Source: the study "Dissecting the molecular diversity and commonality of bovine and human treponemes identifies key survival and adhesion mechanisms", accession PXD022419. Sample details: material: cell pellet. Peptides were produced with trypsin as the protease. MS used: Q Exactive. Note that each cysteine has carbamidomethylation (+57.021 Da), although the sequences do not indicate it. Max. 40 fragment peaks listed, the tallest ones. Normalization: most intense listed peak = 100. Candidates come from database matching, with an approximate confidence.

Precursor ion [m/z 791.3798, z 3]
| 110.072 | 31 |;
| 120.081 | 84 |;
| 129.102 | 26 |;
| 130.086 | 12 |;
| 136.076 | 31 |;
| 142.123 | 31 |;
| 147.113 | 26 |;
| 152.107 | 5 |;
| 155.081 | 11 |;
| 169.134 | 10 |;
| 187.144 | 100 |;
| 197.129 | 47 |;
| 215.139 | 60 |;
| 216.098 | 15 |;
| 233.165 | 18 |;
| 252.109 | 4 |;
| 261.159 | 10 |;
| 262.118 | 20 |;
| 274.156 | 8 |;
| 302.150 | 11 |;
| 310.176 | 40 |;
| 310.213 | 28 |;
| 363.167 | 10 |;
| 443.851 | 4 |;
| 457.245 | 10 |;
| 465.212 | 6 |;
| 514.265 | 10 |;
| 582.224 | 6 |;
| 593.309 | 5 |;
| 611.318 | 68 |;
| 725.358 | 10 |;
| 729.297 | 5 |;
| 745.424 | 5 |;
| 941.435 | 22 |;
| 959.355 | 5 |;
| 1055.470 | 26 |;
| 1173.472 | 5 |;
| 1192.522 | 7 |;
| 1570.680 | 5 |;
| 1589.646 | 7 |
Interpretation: ITIFNTLDDFHNSENPGFYK
How sure: confident, 99%
Lower-ranked matches: none found
Modifications: none
Molecular formula: C109H154N26O34
Calculated mass: 2371.1121 Da
Cleavages seen: 9 of 19
Observed mass: 2371.118 Da
Marked peaks: 110.072 = H immonium, 120.081 = F immonium, 129.102 = y1-H2O, 130.086 = y1-NH3, 136.076 = Y immonium, 147.113 = y1, 155.081 = int PG, 187.144 = a2, 197.129 = b2-H2O, 215.139 = b2, 216.098 = int NT, 233.165 = int IF-CO, 252.109 = int HN, 261.159 = int IF, 262.118 = int FN, 302.150 = int PGF, 310.176 = y2, 310.213 = b3-H2O, 363.167 = int FNT, 457.245 = y3, 465.212 = int PGFY, 514.265 = y4, 611.318 = y5, 725.358 = y6, 941.435 = y8, 1055.470 = y9